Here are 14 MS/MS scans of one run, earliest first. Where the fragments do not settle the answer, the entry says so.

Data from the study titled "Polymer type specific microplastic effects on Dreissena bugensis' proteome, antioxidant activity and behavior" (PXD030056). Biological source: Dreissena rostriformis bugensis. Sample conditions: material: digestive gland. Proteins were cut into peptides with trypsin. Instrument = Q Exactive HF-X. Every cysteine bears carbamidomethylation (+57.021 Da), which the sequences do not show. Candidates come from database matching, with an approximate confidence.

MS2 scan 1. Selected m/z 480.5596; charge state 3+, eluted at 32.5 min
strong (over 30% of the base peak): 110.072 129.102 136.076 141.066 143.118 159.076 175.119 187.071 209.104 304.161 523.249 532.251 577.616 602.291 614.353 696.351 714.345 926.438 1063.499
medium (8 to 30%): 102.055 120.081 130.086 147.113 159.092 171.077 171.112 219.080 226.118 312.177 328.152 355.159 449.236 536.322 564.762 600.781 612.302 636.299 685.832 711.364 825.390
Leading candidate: unidentified

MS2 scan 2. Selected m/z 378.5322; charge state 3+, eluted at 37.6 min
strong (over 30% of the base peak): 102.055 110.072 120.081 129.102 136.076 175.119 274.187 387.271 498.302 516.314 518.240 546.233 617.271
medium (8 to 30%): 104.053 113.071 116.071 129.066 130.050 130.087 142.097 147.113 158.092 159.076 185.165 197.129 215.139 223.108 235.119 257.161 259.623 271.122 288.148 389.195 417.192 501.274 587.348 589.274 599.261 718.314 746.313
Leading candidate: MREEAELVR isolated at M+1
Confidence in the match: 99%
Modified residues: none
Formula: C46H81N15O16S
Monoisotopic mass: 1131.5706 Da
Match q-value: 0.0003
Order taken from the database: none
Peak assignments:
  102.055 E immonium
  104.053 M immonium
  158.092 y1-NH3
  175.119 y1
  257.161 y2-NH3
  271.122 b2-NH3
  274.187 y2
  288.148 b2
  387.271 y3
  389.195 a3
  417.192 b3
  498.302 y4-H2O
  501.274 y8^2+
  516.314 y4
  518.240 a4
  546.233 b4
  587.348 y5
  589.274 a5
  599.261 b5-H2O
  617.271 b5
  718.314 a6
  746.313 b6

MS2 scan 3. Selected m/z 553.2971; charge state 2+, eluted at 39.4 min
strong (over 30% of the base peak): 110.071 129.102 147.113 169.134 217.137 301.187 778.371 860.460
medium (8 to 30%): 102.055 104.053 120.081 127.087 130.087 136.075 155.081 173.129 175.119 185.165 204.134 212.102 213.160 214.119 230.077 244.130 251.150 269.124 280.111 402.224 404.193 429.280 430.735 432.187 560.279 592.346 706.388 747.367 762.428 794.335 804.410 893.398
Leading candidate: IMGPNYKPGK isolated at M+1
Confidence in the match: 99%
Modified residues: none
Formula: C50H81N13O13S
Monoisotopic mass: 1103.5798 Da
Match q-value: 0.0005
Order taken from the database: I1-M2
Peak assignments:
  104.053 M immonium
  129.102 y1-H2O
  130.087 y1-NH3
  136.075 Y immonium
  147.113 y1
  204.134 y2
  217.137 a2
  269.124 internal GPN
  301.187 y3
  402.224 y7^2+
  429.280 y4
  430.735 y8^2+
  432.187 internal GPNY
  592.346 y5
  706.388 y6
  804.410 b7
  860.460 y8

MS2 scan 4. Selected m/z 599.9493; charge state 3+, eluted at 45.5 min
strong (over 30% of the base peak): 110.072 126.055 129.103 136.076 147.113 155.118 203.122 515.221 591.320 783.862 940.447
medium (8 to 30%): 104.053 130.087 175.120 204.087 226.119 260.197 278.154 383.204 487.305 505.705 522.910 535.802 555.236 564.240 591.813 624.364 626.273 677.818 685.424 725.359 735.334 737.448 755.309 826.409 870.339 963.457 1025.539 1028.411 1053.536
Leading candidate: VMPDDKCEDKTSLMK isolated at M+1
Confidence in the match: 90%
Modified residues: only the fixed ones
Formula: C73H125N19O27S3
Monoisotopic mass: 1795.8154 Da
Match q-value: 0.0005
Order taken from the database: V1-M2, D5-L13
Peak assignments:
  104.053 M immonium
  129.103 y1-H2O
  130.087 y1-NH3
  147.113 y1
  203.122 a2
  278.154 y2
  522.910 y13^3+
  677.818 y11^2+
  735.334 y12^2+
  783.862 y13^2+

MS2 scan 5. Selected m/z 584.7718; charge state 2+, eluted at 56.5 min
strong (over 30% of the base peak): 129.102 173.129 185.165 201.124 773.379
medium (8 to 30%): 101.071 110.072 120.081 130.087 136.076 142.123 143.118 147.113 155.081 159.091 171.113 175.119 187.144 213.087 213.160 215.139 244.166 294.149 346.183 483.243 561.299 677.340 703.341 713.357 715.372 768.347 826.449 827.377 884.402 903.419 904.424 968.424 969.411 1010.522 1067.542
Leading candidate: TVAEWTADM[Oxidation]K isolated at M+1
Confidence in the match: 45%
Close rivals: anything else (confidence 55%)
Peak assignments:
  129.102 y1-H2O
  130.087 y1-NH3
  147.113 y1
  159.091 W immonium
  173.129 a2
  201.124 b2
  244.166 a3
  294.149 y2
  703.341 y6-CH4SO
  903.419 y8-CH4SO
  904.424 y8-CH4SO M+1

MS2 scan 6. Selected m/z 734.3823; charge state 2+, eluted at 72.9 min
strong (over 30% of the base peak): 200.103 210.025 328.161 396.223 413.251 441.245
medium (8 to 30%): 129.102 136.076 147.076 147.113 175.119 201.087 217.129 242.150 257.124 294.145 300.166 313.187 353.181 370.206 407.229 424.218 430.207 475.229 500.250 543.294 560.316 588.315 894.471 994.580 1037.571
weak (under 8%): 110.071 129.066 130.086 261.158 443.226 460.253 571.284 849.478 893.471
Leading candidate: EALCAEHGINLIK
Confidence in the match: 40%
Close rivals: anything else (confidence 60%)
Peak assignments:
  110.071 H immonium
  129.102 y1-H2O
  130.086 y1-NH3
  147.113 y1
  201.087 b2
  994.580 y9

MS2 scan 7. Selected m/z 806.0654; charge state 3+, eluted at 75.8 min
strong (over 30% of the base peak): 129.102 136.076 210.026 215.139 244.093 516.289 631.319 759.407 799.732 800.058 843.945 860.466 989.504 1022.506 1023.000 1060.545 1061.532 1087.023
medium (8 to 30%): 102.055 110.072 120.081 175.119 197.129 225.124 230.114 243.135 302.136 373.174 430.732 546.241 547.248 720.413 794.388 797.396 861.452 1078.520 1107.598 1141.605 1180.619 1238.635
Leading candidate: ELENQDLRDELAETKDQVNR isolated at M+1
Confidence in the match: 99%
Modified residues: none
Formula: C98H163N31O40
Monoisotopic mass: 2414.1674 Da
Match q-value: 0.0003
Order taken from the database: E1-L2, N4-D6, L7-L11, Q17-N19
Peak assignments:
  102.055 a1
  175.119 y1
  215.139 a2
  225.124 b2-H2O
  243.135 b2
  244.093 internal EN
  302.136 internal AET
  430.732 y7^2+
  516.289 y4
  631.319 y5
  759.407 y6
  799.732 precursor-H2O^3+
  800.058 precursor-NH3^3+
  843.945 y14^2+
  860.466 y7
  989.504 y8
  1022.506 y17^2+
  1023.000 y17^2+ M+1
  1060.545 y9
  1078.520 y18-NH3^2+
  1087.023 y18^2+

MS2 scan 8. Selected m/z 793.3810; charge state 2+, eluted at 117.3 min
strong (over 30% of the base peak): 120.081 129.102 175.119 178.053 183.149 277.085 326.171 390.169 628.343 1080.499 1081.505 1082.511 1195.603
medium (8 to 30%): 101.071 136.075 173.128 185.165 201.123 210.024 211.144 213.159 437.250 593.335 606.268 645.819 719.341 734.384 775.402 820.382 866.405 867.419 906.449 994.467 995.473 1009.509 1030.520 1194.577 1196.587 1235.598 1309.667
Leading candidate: M[Oxidation]ELISQFLAACER isolated at M+2
Confidence in the match: 99%
Modified residues: oxidation on M1
Formula: C67H110N18O22S2
Monoisotopic mass: 1582.7483 Da
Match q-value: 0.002
Order taken from the database: M1-E2, A9-E12
Peak assignments:
  101.071 Q immonium
  120.081 F immonium
  175.119 y1
  277.085 b2
  326.171 b3-CH4SO
  390.169 b3
  606.268 y5
  645.819 y11-NH3^2+
  719.341 y6
  866.405 y7
  994.467 y8
  995.473 y8 M+1
  1081.505 y9
  1082.511 y9 M+1
  1194.577 y10

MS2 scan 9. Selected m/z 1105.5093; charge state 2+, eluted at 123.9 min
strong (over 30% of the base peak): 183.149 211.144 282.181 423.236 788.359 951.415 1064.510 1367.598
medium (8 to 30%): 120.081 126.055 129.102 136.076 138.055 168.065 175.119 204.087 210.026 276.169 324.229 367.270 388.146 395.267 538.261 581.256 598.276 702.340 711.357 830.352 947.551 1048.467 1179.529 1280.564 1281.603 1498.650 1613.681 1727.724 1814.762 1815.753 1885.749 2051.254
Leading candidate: IPIASNDMSTDIYSYDFTR isolated at M+1
Confidence in the match: 99%
Modified residues: none
Formula: C97H145N23O34S
Monoisotopic mass: 2208.0045 Da
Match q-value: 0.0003
Order taken from the database: S14-Y15
Peak assignments:
  120.081 F immonium
  136.076 Y immonium
  175.119 y1
  183.149 a2
  211.144 b2
  276.169 y2
  282.181 internal PIA
  324.229 b3
  367.270 a4
  388.146 internal ASND
  395.267 b4
  423.236 y3
  538.261 y4
  788.359 y6
  951.415 y7
  1048.467 y18^2+
  1064.510 y8
  1179.529 y9
  1280.564 y10
  1367.598 y11
  1498.650 y12
  1613.681 y13
  1727.724 y14
  1814.762 y15
  1815.753 y15 M+1

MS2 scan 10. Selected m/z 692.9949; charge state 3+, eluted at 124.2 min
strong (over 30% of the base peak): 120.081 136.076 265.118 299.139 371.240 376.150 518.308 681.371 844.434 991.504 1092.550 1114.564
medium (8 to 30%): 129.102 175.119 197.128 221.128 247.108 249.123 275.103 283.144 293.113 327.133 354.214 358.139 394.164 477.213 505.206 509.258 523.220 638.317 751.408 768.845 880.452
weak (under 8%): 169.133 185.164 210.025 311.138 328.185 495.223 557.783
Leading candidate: YYLVDFCPHELFTNTR isolated at M+2
Confidence in the match: 99%
Modified residues: only the fixed ones
Formula: C96H135N23O27S
Monoisotopic mass: 2073.9618 Da
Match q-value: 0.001
Order taken from the database: L3-V4, D5-C7, F12-T15
Peak assignments:
  120.081 F immonium
  136.076 Y immonium
  175.119 y1
  299.139 a2
  327.133 b2
  328.185 internal LVD
  509.258 y8^2+
  557.783 y9^2+
  638.317 y5
  751.408 y6
  768.845 y12^2+
  880.452 y7
  1114.564 y9

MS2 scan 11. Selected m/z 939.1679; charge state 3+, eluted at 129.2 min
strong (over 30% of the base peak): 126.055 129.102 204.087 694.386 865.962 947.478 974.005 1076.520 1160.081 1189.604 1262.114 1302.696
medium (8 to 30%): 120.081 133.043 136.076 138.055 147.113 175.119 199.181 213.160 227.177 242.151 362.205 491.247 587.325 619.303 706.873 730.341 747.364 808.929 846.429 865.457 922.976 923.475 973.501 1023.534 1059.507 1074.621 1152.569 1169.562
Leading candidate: AKGTLNELLTNQEVLIETVQQENTK isolated at M+2
Confidence in the match: 90%
Modified residues: none
Formula: C120H205N33O44
Monoisotopic mass: 2812.4818 Da
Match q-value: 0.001
Order taken from the database: A1-E13, N23-T24
Peak assignments:
  129.102 y1-H2O
  147.113 y1
  362.205 y3
  491.247 y4
  619.303 y5
  706.873 b13^2+
  730.341 y6-NH3
  747.364 y6
  846.429 y7
  947.478 y8
  1059.507 y9-NH3
  1076.520 y9
  1189.604 y10
  1302.696 y11

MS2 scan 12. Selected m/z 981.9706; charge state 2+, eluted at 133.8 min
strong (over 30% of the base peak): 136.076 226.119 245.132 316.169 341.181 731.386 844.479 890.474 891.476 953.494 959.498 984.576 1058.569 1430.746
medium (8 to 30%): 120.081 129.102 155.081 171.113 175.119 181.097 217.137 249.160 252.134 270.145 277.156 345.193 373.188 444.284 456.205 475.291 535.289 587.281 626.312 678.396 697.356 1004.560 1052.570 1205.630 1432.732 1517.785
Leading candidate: MLAYQDGMVSYVESQIK isolated at M+1
Confidence in the match: 85%
Close rivals: anything else (confidence 15%)
Modified residues: none
Formula: C86H136N20O28S2
Monoisotopic mass: 1960.9274 Da
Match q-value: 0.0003
Order taken from the database: M1-L2, Y4-M8, S10-E13, S14-K17
Peak assignments:
  129.102 y1-H2O
  136.076 Y immonium
  217.137 a2
  245.132 b2
  316.169 b3
  475.291 y4
  953.494 y8
  1052.570 y9

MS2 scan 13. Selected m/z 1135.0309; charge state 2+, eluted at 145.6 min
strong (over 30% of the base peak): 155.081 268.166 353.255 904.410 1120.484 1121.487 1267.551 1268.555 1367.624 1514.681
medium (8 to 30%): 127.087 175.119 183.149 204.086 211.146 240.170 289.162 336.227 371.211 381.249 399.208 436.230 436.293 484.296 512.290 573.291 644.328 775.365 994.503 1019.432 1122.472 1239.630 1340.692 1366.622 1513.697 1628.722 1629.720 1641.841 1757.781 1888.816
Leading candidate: GPLLMQDFVFTDEMAHFNR isolated at M+1
Confidence in the match: 60%
Close rivals: GPLLMQ[Deamidated]DFVFTDEMAHFNR (confidence 35%)
A deamidated peptide is hard to tell from a heavier isotope of the unmodified one.
Peak assignments, taking the likeliest candidate:
  127.087 a2
  155.081 b2
  175.119 y1
  183.149 internal PL-CO
  211.146 internal PL
  240.170 a3
  268.166 b3
  289.162 y2
  353.255 a4
  381.249 b4
  436.230 y3
  484.296 a5
  512.290 b5
  573.291 y4
  644.328 y5
  775.365 y6
  904.410 y7
  1019.432 y8
  1120.484 y9
  1121.487 y9 M+1
  1267.551 y10
  1268.555 y10 M+1
  1366.622 y11
  1367.624 y11 M+1
  1513.697 y12
  1628.722 y13
  1629.720 y13 M+1

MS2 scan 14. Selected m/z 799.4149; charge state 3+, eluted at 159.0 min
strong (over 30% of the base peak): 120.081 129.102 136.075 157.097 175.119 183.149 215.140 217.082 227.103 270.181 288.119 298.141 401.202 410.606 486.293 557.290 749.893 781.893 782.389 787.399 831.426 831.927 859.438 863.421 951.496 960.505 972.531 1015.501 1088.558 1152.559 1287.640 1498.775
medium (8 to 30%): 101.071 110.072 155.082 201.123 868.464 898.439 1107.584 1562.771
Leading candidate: GVITDAIYPEAIHM[Oxidation]FATNLFR isolated at M+1
Confidence in the match: 90%
Modified residues: oxidation on M14
Formula: C110H167N27O31S
Monoisotopic mass: 2394.2042 Da
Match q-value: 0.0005
Order taken from the database: G1-V2, T4-A6, P9-I12, F15-F20
Peak assignments:
  110.072 H immonium
  120.081 F immonium
  129.102 a2
  136.075 Y immonium
  157.097 b2
  175.119 y1
  270.181 b3
  288.119 internal TDA
  298.141 internal PEA
  401.202 internal ITDA
  557.290 b6
  749.893 y13-CH4SO^2+
  781.893 y13^2+
  782.389 y13^2+ M+1
  831.426 y14-CH4SO^2+
  831.927 y14-CH4SO^2+ M+1
  863.421 y14^2+
  868.464 y7
  951.496 y8-CH4SO
  1015.501 y8
  1088.558 y9-CH4SO
  1152.559 y9
  1498.775 y13-CH4SO
  1562.771 y13